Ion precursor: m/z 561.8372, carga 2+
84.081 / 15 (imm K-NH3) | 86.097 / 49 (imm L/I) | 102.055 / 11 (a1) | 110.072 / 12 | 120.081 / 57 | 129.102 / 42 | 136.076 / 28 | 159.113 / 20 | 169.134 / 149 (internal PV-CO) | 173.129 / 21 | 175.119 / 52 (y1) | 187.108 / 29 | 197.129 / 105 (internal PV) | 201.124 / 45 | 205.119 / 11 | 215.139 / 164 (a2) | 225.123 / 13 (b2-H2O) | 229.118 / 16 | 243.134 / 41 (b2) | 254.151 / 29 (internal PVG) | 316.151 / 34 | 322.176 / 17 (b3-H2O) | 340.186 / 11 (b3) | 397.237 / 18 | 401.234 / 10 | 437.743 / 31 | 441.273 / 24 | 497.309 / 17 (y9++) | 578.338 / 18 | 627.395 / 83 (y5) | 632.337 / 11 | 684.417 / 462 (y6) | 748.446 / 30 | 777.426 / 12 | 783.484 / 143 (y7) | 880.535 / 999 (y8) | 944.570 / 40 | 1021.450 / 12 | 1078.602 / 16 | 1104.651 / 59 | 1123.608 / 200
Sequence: ELPVGPLNKR
Match confidence: 0.99
Next best: n/a
Formula: C50H87N15O14 | Precursor mass error: +3.7 ppm | Explained intensity: 75% | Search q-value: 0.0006 | Taxon: Homo sapiens | Measured neutral mass: 1121.660 Da

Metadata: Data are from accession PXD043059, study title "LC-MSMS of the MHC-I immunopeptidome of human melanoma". The sample was sourced from Homo sapiens. Sample conditions: extract: MHC class I immunoprecipitated peptides. No enzymatic digestion preceded the measurement of these peptides. Spectra from orbitrap.